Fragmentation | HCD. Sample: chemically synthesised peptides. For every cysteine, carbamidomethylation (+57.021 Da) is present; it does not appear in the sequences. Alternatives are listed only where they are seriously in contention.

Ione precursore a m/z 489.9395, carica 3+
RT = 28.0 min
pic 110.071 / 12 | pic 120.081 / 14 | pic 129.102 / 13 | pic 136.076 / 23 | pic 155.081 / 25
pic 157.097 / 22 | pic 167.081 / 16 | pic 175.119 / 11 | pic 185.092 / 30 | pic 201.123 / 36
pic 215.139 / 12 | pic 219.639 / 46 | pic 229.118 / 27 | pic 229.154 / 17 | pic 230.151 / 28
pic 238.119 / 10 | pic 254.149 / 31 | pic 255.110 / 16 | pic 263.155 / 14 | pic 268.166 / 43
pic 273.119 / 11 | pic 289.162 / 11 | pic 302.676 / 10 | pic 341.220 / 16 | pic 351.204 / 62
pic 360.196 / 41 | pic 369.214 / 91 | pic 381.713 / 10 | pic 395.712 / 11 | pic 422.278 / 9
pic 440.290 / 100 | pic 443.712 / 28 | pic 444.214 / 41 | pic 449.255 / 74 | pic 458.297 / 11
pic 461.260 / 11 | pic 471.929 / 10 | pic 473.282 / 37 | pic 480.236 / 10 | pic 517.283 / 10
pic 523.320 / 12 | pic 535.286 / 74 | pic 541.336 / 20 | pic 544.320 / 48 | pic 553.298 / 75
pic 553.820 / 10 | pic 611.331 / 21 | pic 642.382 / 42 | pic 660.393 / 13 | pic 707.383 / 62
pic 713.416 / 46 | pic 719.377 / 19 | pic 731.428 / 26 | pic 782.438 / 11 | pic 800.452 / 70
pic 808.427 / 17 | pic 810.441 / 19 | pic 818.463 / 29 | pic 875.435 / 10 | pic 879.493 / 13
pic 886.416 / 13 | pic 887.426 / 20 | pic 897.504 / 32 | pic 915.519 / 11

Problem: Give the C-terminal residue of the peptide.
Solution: Lysine, K.

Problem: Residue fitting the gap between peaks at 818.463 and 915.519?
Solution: The two peaks differ by 97.056; this matches proline (P), residue mass 97.053.

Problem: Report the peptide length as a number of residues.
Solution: A total of 15 residues.

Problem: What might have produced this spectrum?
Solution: PGLTPSPSATTPLTK
Posterior probability: 0.99

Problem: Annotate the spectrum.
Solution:
440.290: y4-18
369.214: b4
553.298: b6
535.286: b6-18
449.255: y9-18(2+)
800.452: y8-18
351.204: b4-18
713.416: y7-18
268.166: b3
642.382: y6-18
897.504: y9-18
185.092: int(PS)
818.463: y8
230.151: y2-18
731.428: y7
155.081: b2
157.097: int(PS-28)
541.336: y5-18
719.377: b8-18
808.427: b9
341.220: a4
167.081: int(PS-18)
660.393: y6
129.102: y1-18
215.139: int(LT)
915.519: y9
458.297: y4

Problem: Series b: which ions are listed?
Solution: b2, b3, b4, b6 and b9.